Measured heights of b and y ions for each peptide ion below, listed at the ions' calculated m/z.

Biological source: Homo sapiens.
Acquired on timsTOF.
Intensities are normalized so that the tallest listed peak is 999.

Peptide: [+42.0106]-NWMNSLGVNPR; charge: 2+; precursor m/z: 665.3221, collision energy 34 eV
272.17 92 y2+
343.14 215 b2+
386.21 239 y3+
474.18 243 b3+
485.28 231 y4+
542.30 680 y5+
588.22 159 b4+
655.39 620 y6+
675.26 150 b5+
742.42 355 y7+
788.34 80 b6+
845.36 100 b7+
856.46 999 y8+
987.50 559 y9+
1058.47 134 b9+
1173.58 116 y10+

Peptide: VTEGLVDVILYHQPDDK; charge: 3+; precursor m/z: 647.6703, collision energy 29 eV
201.12 266 b2+
262.14 115 y2+
330.17 148 b3+
370.17 230 y6++
377.17 93 y3+
387.19 178 b4+
451.70 160 y7++
474.22 173 y4+
500.27 208 b5+
508.25 158 y8++
564.79 146 y9++
599.34 248 b6+
602.28 170 y5+
614.32 180 y10++
671.84 315 y11++
714.37 92 b7+
721.37 166 y12++
739.34 70 y6+
777.91 118 y13++
806.42 463 y14++
813.44 70 b8+
870.94 999 y15++
902.40 440 y7+
921.47 593 y16++
1015.48 306 y8+
1128.57 108 y9+
1227.64 58 y10+
1342.66 45 y11+
1441.73 45 y12+

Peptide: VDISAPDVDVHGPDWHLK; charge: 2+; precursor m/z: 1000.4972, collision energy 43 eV
486.26 999 b5+
583.34 225 y4+
795.41 229 y6+
852.44 221 y7+
912.43 172 b9+
989.50 217 y8+
1148.56 127 b11+
1302.66 393 y11+
1417.66 127 b14+
1514.74 123 y13+

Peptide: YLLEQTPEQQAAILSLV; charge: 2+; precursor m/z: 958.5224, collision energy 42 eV
231.17 706 y2+
318.20 999 y3+
390.24 414 b3+
431.29 863 y4+
519.28 364 b4+
544.37 649 y5+
615.41 663 y6+
647.34 500 b5+
686.44 835 y7+
748.39 742 b6+
814.50 699 y8+
974.48 278 b8+
1168.66 357 y11+
1230.60 257 b10+
1301.64 321 b11+
1372.67 564 b12+
1485.76 314 b13+